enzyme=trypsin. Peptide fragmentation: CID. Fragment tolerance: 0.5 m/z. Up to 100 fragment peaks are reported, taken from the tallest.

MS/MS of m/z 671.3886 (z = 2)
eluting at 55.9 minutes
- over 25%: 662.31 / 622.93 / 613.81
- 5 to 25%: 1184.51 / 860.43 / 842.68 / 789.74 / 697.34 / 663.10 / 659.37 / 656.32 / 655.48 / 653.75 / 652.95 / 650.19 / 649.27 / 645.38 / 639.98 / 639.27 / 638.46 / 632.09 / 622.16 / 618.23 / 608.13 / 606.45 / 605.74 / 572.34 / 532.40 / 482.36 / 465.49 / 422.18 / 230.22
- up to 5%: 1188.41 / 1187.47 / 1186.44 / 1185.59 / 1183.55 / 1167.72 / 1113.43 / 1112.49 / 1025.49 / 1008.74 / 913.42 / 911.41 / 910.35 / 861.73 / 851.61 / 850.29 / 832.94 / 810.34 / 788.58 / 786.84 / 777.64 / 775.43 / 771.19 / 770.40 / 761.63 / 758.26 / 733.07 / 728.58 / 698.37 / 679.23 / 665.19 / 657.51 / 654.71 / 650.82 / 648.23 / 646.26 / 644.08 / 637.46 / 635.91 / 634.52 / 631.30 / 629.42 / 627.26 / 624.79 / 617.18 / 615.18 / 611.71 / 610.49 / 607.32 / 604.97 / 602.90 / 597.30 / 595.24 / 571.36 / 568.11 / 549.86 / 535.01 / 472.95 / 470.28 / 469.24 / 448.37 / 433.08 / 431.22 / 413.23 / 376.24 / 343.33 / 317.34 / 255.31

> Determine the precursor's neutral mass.
Taking the proton mass 1.00728 off the m/z and then multiplying by 2 gives 1340.763 Da.

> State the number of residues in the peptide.
Its length is 11 residues.

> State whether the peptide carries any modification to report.
Yes. Modification(s): a TMT 6/10/11-plex tag on the N-terminus.

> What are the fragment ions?
mz,ion
482.36,y4
697.34,y7
911.41,y9
1025.49,y10
431.22,b2
532.40,b3
645.38,b4
860.43,b7
1167.72,b10
413.23,b2-18
627.26,b4-18
662.31,precursor-18^2
646.26,b4 isotope
698.37,y7 isotope

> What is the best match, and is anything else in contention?
[TMT6plex]-SNTIGSAPPLR
Probability correct: 99%

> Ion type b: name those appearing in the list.
b2, b3, b4, b7 and b10.

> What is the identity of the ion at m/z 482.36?
You are looking at y4 at m/z 482.36, which corresponds to the last 4 residues (PPLR), charge 1+.

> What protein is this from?
Voltage-dependent R-type calcium channel subunit alpha-1E (CACNA1E, Q15878, Homo sapiens), residues 2263 to 2273; the same sequence is also encoded elsewhere (other genes: 1).

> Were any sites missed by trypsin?
None present.